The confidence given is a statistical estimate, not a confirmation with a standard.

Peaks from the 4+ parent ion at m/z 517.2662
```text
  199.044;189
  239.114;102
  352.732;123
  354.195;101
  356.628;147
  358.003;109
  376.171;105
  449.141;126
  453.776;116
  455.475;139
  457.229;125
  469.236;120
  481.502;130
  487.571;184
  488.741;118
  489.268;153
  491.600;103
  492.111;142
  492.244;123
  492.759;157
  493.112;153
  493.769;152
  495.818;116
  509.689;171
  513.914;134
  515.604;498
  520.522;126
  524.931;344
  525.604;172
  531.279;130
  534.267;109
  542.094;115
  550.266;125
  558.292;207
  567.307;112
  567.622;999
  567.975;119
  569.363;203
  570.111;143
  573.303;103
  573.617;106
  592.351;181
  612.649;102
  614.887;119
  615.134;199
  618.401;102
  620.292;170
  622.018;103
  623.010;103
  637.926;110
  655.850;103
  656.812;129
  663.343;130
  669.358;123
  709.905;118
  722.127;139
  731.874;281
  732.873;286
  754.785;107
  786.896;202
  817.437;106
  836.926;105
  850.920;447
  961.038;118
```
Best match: THHLMVHGNERFIQYLA
Posterior probability: 0.90
Theoretical neutral mass: 2065.0316 Da | Mass error: +2.0 ppm | Share of listed intensity explained: 26% | From protein: Clathrin coat assembly protein AP180 (Snap91, Q61548) | Residues: 82-98 | Taxon: Mus musculus | Neutral mass: 2065.036 Da | Order not fixed by the main ion series: T1-H2, L4-M5, V6-G8, N9-R11, F12-I13, Y15-A17
Marked peaks:
```text
  199.044;189 [?]
  239.114;102 [b2]
  352.732;123 [?]
  354.195;101 [?]
  356.628;147 [?]
  358.003;109 [?]
  376.171;105 [b3]
  449.141;126 [?]
  453.776;116 [?]
  455.475;139 [?]
  457.229;125 [b8^2+]
  469.236;120 [?]
  481.502;130 [?]
  487.571;184 [?]
  488.741;118 [?]
  489.268;153 [?]
  491.600;103 [?]
  492.111;142 [?]
  492.244;123 [?]
  492.759;157 [?]
  493.112;153 [?]
  493.769;152 [?]
  495.818;116 [?]
  509.689;171 [?]
  513.914;134 [?]
  515.604;498 [?]
  520.522;126 [?]
  524.931;344 [b13^3+]
  525.604;172 [?]
  531.279;130 [?]
  534.267;109 [?]
  542.094;115 [?]
  550.266;125 [?]
  558.292;207 [?]
  567.307;112 [?]
  567.622;999 [b14^3+]
  567.975;119 [?]
  569.363;203 [?]
  570.111;143 [?]
  573.303;103 [?]
  573.617;106 [?]
  592.351;181 [?]
  612.649;102 [?]
  614.887;119 [?]
  615.134;199 [?]
  618.401;102 [?]
  620.292;170 [b5]
  622.018;103 [?]
  623.010;103 [?]
  637.926;110 [?]
  655.850;103 [?]
  656.812;129 [b11^2+]
  663.343;130 [?]
  669.358;123 [?]
  709.905;118 [?]
  722.127;139 [?]
  731.874;281 [?]
  732.873;286 [?]
  754.785;107 [?]
  786.896;202 [b13^2+]
  817.437;106 [?]
  836.926;105 [y14-H2O^2+]
  850.920;447 [b14^2+]
  961.038;118 [?]
```

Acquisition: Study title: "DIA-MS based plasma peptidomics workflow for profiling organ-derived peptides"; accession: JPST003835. The specimen is from Mus musculus. Sample details: material: hippocampus; extract: endogenous peptide extract. No protease was added before measurement. Instrument of acquisition: timsTOF HT.